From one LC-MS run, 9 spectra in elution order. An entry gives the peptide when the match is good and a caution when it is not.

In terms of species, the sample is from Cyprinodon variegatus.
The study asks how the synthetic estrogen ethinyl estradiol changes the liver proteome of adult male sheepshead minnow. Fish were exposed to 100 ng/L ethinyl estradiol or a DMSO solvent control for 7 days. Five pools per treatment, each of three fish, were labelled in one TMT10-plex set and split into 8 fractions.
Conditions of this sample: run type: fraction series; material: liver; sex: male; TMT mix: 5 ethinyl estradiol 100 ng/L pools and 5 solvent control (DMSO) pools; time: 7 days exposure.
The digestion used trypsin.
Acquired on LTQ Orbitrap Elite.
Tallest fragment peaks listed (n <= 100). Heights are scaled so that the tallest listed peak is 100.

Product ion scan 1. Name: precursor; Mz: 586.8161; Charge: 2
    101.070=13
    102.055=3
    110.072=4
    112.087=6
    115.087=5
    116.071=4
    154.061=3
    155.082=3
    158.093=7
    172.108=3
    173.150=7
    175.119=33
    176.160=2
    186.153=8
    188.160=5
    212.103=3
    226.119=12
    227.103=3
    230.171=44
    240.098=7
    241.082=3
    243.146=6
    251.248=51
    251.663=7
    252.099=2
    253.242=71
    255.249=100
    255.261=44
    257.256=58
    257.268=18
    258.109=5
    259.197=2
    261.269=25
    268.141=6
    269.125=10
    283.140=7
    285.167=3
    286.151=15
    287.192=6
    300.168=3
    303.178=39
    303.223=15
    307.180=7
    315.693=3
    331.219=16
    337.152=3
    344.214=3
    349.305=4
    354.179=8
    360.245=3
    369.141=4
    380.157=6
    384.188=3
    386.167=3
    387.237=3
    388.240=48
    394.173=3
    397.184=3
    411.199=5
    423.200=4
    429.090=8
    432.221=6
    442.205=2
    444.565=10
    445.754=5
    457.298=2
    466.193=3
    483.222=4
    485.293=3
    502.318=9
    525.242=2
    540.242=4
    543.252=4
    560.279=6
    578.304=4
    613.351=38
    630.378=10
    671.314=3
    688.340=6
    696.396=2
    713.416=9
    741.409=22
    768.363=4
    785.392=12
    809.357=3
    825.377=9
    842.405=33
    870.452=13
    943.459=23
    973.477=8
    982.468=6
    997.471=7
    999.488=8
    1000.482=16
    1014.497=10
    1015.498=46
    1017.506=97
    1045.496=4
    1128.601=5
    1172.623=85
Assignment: (tmt)-TGPQQEQR - 0.99
Monoisotopic mass: 1171.6148 Da; Precursor mass error: +2.4 ppm; Explained intensity: 39%; Backbone bonds with an ion: 7 of 7
Peak identities: 101.070 imm. Q; 102.055 imm. E; 112.087 imm. R-17; 158.093 y1-17; 175.119 y1; 230.171 whole tag; 283.140 internal-GPQ; 285.167 y2-18; 286.151 y2-17; 303.178 y2; 303.223 a1; 331.219 b1; 354.179 internal-PQQ; 360.245 a2; 386.167 internal-QQE; 388.240 b2; 411.199 internal-GPQQ; 432.221 y3; 457.298 a3; 483.222 internal-PQQE; 485.293 b3; 543.252 y4-17; 560.279 y4; 578.304 parent-17(2+); 613.351 b4; 671.314 y5-17; 688.340 y5; 713.416 a5; 741.409 b5; 768.363 y6-17; 785.392 y6; 842.405 y7; 870.452 b6; 1172.623 parent

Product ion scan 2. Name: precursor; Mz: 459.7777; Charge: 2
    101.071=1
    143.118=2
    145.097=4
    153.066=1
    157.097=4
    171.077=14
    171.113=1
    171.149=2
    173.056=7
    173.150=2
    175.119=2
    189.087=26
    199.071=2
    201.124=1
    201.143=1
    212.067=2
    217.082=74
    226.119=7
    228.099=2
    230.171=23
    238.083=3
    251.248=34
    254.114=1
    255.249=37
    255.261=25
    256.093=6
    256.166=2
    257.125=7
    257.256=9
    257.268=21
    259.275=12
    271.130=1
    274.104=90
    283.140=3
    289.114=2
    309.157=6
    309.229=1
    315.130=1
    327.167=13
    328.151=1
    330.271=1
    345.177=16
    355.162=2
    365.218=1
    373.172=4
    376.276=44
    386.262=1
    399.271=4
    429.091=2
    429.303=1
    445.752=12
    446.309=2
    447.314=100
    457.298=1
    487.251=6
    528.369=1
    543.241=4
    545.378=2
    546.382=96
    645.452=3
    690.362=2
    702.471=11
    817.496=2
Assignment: TDGVVAK(tmt) - 0.99
Monoisotopic mass: 917.5385 Da; Precursor mass error: +2.6 ppm; Explained intensity: 67%; Backbone bonds with an ion: 6 of 6
Peak identities: 143.118 internal-VA-28; 157.097 internal-GV; 171.113 internal-VA; 173.056 internal-DG; 189.087 a2; 199.071 b2-18; 217.082 b2; 230.171 whole tag; 256.093 b3-18; 256.166 internal-GVV; 274.104 b3; 345.177 a4; 355.162 b4-18; 373.172 b4; 376.276 y1; 429.303 y2-18; 447.314 y2; 528.369 y3-18; 546.382 y3; 645.452 y4; 702.471 y5; 817.496 y6

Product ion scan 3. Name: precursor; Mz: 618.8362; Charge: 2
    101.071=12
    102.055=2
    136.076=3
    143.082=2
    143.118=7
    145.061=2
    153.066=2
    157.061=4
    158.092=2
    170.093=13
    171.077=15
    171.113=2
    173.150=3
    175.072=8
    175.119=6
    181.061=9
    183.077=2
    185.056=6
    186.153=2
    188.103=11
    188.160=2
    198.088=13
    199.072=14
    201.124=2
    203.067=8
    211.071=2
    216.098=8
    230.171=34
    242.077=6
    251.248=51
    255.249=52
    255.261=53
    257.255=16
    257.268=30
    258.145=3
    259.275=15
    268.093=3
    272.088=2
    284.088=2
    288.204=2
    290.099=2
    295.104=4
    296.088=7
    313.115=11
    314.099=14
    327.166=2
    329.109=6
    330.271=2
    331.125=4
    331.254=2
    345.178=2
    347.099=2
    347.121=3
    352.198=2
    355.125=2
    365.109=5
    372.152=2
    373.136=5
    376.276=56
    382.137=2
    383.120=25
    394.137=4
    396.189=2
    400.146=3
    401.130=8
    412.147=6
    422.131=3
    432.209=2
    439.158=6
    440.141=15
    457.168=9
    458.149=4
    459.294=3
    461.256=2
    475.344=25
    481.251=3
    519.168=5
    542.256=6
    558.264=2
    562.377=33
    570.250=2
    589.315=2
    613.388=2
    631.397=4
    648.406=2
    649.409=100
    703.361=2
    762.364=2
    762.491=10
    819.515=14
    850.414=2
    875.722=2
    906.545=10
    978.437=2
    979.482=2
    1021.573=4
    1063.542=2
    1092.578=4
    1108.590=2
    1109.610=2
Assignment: QSDSGISSVK(tmt) - 0.99
Monoisotopic mass: 1235.6560 Da; Precursor mass error: +1.5 ppm; Explained intensity: 50%; Backbone bonds with an ion: 8 of 9
Peak identities: 101.071 a1; 143.118 internal-GI-28; 145.061 internal-SG; 157.061 internal-SS-18; 171.113 internal-GI; 175.072 internal-SS; 185.056 internal-SD-18; 188.103 a2; 198.088 b2-18; 199.072 b2-17; 201.124 internal-IS; 203.067 internal-SD; 216.098 b2; 230.171 whole tag; 258.145 internal-SGI; 272.088 internal-SDS-18; 290.099 internal-SDS; 313.115 b3-18; 314.099 b3-17; 331.125 b3; 345.178 internal-SGIS; 347.121 internal-SDSG; 376.276 y1; 400.146 b4-18; 401.130 b4-17; 457.168 b5-18; 458.149 b5-17; 475.344 y2; 562.377 y3; 570.250 b6-18; 631.397 y4-18; 649.409 y4; 762.491 y5; 819.515 y6; 906.545 y7; 1021.573 y8

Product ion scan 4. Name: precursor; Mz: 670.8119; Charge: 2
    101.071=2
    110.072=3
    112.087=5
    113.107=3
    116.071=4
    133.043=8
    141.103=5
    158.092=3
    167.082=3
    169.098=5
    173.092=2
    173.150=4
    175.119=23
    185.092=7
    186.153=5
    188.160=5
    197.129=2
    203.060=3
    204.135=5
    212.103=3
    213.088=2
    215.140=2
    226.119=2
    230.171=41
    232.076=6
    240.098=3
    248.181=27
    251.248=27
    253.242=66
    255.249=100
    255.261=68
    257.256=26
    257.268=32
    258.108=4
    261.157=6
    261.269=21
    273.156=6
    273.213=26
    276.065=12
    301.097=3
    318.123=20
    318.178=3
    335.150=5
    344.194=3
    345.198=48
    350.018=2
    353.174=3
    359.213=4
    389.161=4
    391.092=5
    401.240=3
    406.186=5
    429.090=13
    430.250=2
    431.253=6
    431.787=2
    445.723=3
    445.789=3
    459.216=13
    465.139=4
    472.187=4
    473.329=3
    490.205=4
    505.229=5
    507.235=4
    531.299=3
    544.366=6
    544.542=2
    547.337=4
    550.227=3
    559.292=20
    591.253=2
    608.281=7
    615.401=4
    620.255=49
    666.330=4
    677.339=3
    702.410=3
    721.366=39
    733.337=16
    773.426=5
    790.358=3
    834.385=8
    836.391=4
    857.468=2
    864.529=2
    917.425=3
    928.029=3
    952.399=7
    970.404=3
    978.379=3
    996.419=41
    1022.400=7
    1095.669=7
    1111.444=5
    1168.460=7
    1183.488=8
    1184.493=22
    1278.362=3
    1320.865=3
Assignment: (tmt)-N(deam)C(cam)DITTAC(cam)R - 0.99
Monoisotopic mass: 1339.6063 Da; Precursor mass error: +2.2 ppm; Explained intensity: 32%; Backbone bonds with an ion: 8 of 8
Peak identities: 112.087 imm. R-17; 133.043 imm. C(cam); 158.092 y1-17; 175.119 y1; 230.171 whole tag; 318.123 y2-17; 335.150 y2; 345.198 b1; 389.161 y3-17; 406.186 y3; 490.205 y4-17; 505.229 b2; 507.235 y4; 591.253 y5-17; 608.281 y5; 620.255 b3; 721.366 y6; 733.337 b4; 834.385 b5; 836.391 y7; 917.425 b6-18; 996.419 y8

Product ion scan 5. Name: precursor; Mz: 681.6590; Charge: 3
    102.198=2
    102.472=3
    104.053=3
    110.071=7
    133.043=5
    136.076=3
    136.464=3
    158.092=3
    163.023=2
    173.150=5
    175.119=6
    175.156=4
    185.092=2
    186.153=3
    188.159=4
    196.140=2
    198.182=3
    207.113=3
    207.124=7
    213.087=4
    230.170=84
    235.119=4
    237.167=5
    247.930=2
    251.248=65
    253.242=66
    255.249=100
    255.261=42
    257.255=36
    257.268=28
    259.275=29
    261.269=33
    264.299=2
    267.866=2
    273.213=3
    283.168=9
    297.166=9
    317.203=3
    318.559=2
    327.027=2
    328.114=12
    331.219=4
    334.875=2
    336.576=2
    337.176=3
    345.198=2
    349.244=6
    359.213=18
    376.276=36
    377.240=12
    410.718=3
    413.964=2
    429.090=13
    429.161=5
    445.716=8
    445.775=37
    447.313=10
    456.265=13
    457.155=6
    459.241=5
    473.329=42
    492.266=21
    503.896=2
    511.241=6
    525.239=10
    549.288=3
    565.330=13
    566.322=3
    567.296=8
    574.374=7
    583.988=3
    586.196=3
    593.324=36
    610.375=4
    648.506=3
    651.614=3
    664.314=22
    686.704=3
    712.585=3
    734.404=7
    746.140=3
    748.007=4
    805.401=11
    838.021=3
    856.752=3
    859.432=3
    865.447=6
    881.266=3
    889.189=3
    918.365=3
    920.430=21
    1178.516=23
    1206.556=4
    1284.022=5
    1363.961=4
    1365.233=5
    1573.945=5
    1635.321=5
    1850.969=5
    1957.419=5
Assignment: (tmt)-EPHPDDEEMC(cam)TPK(tmt) - 0.99
Monoisotopic mass: 2041.9491 Da; Precursor mass error: +3.0 ppm; Explained intensity: 34%; Backbone bonds with an ion: 11 of 12
Peak identities: 104.053 imm. M; 110.071 imm. H; 133.043 imm. C(cam); 230.170 whole tag; 237.167 y2(2+); 297.166 b3(2+); 328.114 internal-PDD; 331.219 a1; 359.213 b1; 376.276 y1; 456.265 b2; 457.155 internal-PDDE; 473.329 y2; 525.239 b7(2+); 565.330 a3; 574.374 y3; 586.196 internal-PDDEE; 593.324 b3; 734.404 y4; 805.401 b5; 865.447 y5; 920.430 b6; 1178.516 b8

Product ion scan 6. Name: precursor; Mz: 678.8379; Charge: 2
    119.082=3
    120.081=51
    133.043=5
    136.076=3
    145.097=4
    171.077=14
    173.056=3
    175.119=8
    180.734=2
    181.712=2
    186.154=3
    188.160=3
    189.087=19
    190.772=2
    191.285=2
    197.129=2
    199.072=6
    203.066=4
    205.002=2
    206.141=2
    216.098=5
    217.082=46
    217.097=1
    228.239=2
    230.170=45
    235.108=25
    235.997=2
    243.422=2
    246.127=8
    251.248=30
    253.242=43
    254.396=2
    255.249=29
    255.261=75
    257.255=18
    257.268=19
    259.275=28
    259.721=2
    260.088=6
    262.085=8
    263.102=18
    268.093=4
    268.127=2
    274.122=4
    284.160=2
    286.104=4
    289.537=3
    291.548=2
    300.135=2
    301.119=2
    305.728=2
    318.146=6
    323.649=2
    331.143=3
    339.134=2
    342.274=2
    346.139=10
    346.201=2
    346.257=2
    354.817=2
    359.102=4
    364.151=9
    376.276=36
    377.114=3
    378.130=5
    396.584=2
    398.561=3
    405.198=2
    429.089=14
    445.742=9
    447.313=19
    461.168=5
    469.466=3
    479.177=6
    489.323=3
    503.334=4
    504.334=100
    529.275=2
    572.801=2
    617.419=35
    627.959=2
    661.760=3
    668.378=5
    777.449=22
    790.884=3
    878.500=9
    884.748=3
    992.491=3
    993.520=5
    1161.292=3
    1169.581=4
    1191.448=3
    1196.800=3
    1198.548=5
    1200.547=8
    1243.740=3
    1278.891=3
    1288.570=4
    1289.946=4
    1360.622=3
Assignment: TDFDTC(cam)LGAK(tmt) - 0.99
Monoisotopic mass: 1355.6594 Da; Precursor mass error: +1.4 ppm; Explained intensity: 46%; Backbone bonds with an ion: 8 of 9
Peak identities: 120.081 imm. F; 133.043 imm. C(cam); 189.087 a2; 199.072 b2-18; 217.082 b2; 230.170 whole tag; 331.143 internal-C(cam)LG; 346.139 b3-18; 359.102 internal-DTC(cam)-18; 364.151 b3; 376.276 y1; 377.114 internal-DTC(cam); 378.130 internal-DFD; 447.313 y2; 461.168 b4-18; 479.177 b4; 504.334 y3; 617.419 y4; 777.449 y5; 878.500 y6; 993.520 y7

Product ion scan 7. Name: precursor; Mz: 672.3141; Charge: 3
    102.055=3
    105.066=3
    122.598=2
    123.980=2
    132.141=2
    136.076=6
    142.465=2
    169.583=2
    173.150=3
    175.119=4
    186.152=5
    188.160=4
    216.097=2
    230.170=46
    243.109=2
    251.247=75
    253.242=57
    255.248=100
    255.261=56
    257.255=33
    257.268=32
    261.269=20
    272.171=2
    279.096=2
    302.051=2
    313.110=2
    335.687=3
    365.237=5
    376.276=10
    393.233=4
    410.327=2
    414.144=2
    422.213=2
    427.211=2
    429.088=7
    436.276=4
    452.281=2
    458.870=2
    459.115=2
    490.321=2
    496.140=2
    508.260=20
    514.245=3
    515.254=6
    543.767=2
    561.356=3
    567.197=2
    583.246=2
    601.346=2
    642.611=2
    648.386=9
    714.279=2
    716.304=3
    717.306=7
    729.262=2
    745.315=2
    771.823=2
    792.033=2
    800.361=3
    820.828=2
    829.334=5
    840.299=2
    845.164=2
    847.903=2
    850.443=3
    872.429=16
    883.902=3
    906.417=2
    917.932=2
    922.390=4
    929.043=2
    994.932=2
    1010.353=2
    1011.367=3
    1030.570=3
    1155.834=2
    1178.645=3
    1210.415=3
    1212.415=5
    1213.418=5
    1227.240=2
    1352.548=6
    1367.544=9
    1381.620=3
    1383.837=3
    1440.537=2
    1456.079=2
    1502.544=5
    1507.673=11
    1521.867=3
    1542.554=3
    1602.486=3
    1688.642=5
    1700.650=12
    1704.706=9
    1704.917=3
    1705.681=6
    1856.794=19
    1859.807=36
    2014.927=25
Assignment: (tmt)-YDYEEVDSDSANK(tmt), carrying a sodium ion in place of a proton (+21.982 Da) at an undetermined site - 0.40; else something unlisted - 0.60
Peak identities: 102.055 imm. E; 136.076 imm. Y; 230.170 whole tag; 365.237 a1; 376.276 y1; 393.233 b1; 490.321 y2; 508.260 b2; 543.767 y8(2+); 561.356 y3; 648.386 y4; 800.361 b4; 850.443 y6; 1367.544 b9; 1507.673 y11; 2014.927 parent

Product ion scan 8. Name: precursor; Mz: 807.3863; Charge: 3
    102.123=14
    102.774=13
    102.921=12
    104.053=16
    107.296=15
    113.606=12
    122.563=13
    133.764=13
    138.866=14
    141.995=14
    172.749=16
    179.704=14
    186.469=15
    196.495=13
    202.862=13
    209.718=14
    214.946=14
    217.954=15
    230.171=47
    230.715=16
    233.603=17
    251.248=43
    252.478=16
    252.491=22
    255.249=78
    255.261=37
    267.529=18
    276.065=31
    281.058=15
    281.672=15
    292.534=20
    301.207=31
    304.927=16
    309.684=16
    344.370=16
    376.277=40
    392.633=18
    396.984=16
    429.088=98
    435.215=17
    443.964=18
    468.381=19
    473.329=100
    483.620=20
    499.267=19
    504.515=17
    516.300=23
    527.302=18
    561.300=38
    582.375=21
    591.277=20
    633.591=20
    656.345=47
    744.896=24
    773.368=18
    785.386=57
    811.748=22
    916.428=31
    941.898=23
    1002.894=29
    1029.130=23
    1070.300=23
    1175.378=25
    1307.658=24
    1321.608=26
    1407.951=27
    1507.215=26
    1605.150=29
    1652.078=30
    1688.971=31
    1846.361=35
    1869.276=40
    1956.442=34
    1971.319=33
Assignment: (tmt)-APEEEMDDC(cam)DAALAAEPK(tmt) - 0.85; else something unlisted - 0.15
Monoisotopic mass: 2419.1289 Da; Precursor mass error: +3.4 ppm; Explained intensity: 21%; Backbone bonds with an ion: 7 of 17
Peak identities: 104.053 imm. M; 230.171 whole tag; 301.207 b1; 376.277 y1; 473.329 y2; 527.302 b3; 656.345 b4; 785.386 b5; 916.428 b6

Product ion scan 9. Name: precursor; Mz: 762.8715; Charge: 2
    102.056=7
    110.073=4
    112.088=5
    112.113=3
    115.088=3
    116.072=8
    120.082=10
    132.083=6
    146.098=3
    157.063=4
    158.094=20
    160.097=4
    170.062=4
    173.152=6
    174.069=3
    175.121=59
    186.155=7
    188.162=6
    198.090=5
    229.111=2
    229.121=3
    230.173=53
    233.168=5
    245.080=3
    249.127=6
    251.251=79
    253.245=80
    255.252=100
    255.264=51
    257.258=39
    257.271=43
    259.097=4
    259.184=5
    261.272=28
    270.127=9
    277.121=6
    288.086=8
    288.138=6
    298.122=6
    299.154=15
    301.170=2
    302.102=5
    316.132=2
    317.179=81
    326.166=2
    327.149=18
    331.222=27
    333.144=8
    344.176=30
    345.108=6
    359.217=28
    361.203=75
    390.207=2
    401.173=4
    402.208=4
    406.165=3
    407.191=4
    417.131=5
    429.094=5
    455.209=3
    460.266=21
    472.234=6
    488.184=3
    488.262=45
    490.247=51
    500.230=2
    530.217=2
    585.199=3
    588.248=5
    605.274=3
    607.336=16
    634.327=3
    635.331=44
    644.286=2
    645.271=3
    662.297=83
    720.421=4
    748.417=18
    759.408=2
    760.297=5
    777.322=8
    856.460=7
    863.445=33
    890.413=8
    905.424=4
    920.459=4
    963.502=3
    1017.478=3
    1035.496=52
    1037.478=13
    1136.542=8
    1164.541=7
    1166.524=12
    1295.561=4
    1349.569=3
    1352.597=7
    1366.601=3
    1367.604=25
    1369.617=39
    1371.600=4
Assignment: (tmt)-EEFLDGDEWR - 0.90
Monoisotopic mass: 1523.7095 Da; Precursor mass error: +12.4 ppm; Explained intensity: 52%; Backbone bonds with an ion: 9 of 9
Peak identities: 102.056 imm. E; 112.088 imm. R-17; 120.082 imm. F; 158.094 y1-17; 175.121 y1; 229.121 internal-LD; 230.173 whole tag; 245.080 internal-DE; 249.127 internal-EF-28; 277.121 internal-EF; 288.086 internal-DGD; 288.138 internal-EW-28; 298.122 internal-EW-18; 302.102 internal-GDE; 316.132 internal-EW; 331.222 a1; 344.176 y2-17; 359.217 b1; 361.203 y2; 390.207 internal-EFL; 401.173 internal-LDGD; 417.131 internal-DGDE; 460.266 a2; 472.234 y3-18; 488.184 internal-GDEW; 488.262 b2; 490.247 y3; 588.248 y4-17; 605.274 y4; 607.336 a3; 635.331 b3; 644.286 y5-18; 645.271 y5-17; 662.297 y5; 720.421 a4; 748.417 b4; 760.297 y6-17; 777.322 y6; 863.445 b5; 890.413 y7; 920.459 b6; 1017.478 b7-18; 1035.496 b7; 1037.478 y8; 1136.542 a8; 1164.541 b8; 1166.524 y9